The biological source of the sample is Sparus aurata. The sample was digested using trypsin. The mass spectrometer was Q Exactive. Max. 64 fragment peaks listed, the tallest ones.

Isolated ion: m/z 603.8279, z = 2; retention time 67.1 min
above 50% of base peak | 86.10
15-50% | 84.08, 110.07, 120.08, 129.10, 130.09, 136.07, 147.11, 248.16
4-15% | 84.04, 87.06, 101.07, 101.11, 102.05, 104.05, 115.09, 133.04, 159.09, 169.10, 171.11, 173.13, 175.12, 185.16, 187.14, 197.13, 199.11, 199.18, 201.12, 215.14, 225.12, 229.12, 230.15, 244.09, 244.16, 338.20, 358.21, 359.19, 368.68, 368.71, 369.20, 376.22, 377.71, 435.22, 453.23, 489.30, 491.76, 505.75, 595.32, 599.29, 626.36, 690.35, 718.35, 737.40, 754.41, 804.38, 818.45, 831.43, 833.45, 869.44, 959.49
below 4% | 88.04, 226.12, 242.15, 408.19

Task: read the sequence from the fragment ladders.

Given a precursor m/z of 603.8279 and a charge of 2+, the neutral mass equals 1205.641 Da.

In the y series, reading runs from the C-terminus and begins at water plus a proton (19.018):
y1 147.11: +128.09 = K
y2 248.16: +101.05 = T
y3 376.22: +128.06 = Q
y4 489.30: +113.08 = L/I
y5 626.36: +137.06 = H
y6 754.41: +128.05 = Q
y7 869.44: +115.03 = D
Step from the final y ion to the whole peptide (MH+): 337.21 = a gap that this step does not resolve

b series from the N-terminal end, starting value H+ (1.007):
b(n) 225.12: +224.11 = a gap that this step does not resolve
b(n) 338.20: +113.08 = L/I
b(n) 453.23: +115.03 = D
b(n) 718.35: +265.12 = a gap that may be H + Q (this step gives no order)
b(n) 831.43: +113.08 = L/I
b(n) 959.49: +128.06 = Q
Remainder from the last b ion to MH+ minus water: 229.15 = a gap that may be K + T (this step gives no order)

Together the steps give [224.11 Da]LDQHLQTK, with each open stretch written as its mass. L = Leu or Ile.

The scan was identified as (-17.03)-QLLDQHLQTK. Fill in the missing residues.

- (-17.03)-QL: calculated 224.116, observed 224.11
Its calculated mass is 1205.640 Da, and the precursor gives 1205.641.

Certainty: 99%
Ion assignments:
86.10 → immonium L/I
84.08 → immonium K-17
129.10 → y1-18
110.07 → immonium H
147.11 → y1
248.16 → y2
130.09 → y1-17
84.04 → a1
101.07 → immonium Q
626.36 → y5
489.30 → y4
197.13 → a2
718.35 → b6
869.44 → y7
368.71 → y6-18(2+)
376.22 → y3
229.12 → internal LD
831.43 → b7
491.76 → y8(2+)
338.20 → b3
359.19 → y3-17
435.22 → y7(2+)
690.35 → a6
369.20 → y6-17(2+)
358.21 → y3-18
201.12 → internal LD-28
453.23 → b4
101.11 → immonium K
595.32 → precursor-17(2+)
959.49 → b8
230.15 → y2-18
244.09 → internal DQ
754.41 → y6
225.12 → b2
377.71 → y6(2+)
242.15 → internal LQ
88.04 → immonium D